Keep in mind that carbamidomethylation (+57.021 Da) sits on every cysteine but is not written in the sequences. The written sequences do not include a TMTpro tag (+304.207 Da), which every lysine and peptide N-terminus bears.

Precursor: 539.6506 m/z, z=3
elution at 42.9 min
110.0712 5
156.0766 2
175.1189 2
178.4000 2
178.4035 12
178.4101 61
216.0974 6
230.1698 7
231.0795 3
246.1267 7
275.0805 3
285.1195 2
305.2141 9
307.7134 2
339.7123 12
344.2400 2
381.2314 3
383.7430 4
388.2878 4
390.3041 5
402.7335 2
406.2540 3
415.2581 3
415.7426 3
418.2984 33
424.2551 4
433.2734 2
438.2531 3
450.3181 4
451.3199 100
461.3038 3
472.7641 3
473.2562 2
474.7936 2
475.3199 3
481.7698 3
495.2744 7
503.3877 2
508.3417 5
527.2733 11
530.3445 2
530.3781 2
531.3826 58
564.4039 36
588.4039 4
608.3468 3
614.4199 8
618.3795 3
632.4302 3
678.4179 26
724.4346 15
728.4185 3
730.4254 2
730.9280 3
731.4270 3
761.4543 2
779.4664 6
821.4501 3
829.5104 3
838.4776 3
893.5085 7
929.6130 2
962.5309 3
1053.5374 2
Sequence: LLM[+15.9949]TNCIK, 0.99
Mods: oxidation on M3
Formula: C58[13C]14H127N13[15N]4O19S2
Precursor mass error: +0.8 ppm
Intensity explained: 59%
Bonds covered: 7 of 7
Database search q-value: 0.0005
From protein: AP-1 complex subunit gamma-1 (AP1G1, O43747)
Residues: 101-108
Termini: one end was not made by the enzyme
Stretches of unproven order: none
Interpreted peaks:
451.3199 y1
564.4039 y2
724.4346 y3
838.4776 y4
418.2984 b1
531.3826 b2
678.4179 b3
779.4664 b4
893.5085 b5
1053.5374 b6
821.4501 y4-NH3
614.4199 b3-CH4SO
761.4543 b4-H2O
829.5104 b5-CH4SO
390.3041 a1
503.3877 a2
216.0974 internal TN
275.0805 internal NC
305.2141 whole tag

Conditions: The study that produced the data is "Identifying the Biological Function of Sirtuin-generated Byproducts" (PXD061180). This sample is of Homo sapiens origin. Sample details: strain: HCT116; material: cell lysate; extract: soluble fraction after 48-58 °C heat gradient; multiplexed treatments: water control, O-acetyl-ADP-ribose, ADP-ribose, nicotinamide, NAD, AMP (1 mM each). enzyme=trypsin. Measured on Orbitrap Fusion Lumos (HCD).